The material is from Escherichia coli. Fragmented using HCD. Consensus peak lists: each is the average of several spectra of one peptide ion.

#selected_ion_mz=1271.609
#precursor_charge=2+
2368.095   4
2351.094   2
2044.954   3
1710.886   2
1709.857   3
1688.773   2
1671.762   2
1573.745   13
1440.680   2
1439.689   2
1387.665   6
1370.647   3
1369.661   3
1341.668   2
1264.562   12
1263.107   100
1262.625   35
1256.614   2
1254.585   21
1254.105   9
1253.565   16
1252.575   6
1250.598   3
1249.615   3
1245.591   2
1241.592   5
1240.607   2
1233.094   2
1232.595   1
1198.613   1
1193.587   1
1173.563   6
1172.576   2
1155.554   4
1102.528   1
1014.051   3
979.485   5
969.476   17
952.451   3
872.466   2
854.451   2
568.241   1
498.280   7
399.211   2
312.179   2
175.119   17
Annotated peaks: 175.119 y1, 312.179 y2, 399.211 y3, 498.280 y4, 568.241 b5-NH3, 854.451 b7, 952.451 b8-NH3, 969.476 b8, 979.485 y17++, 1102.528 y10, 1155.554 b9, 1252.575 b10-H2O, 1253.565 b10-NH3, 1254.585 b10-NH3 iso1, 1263.107 p-NH3++, 1369.661 y13-H2O, 1370.647 y13-NH3, 1387.665 y13, 1440.680 b12, 1573.745 y14, 1671.762 y15-NH3, 1688.773 y15, 2044.954 b18, 2351.094 b21-NH3, 2368.095 b21
Possible peptides:
  QAQQELRDWN[+0.9840]GLGTSVMEVSHR [0.90]
Mods: deamidation on N10; Monoisotopic mass: 2541.2030 Da; Bonds covered: 9 of 21; Taxon: Escherichia coli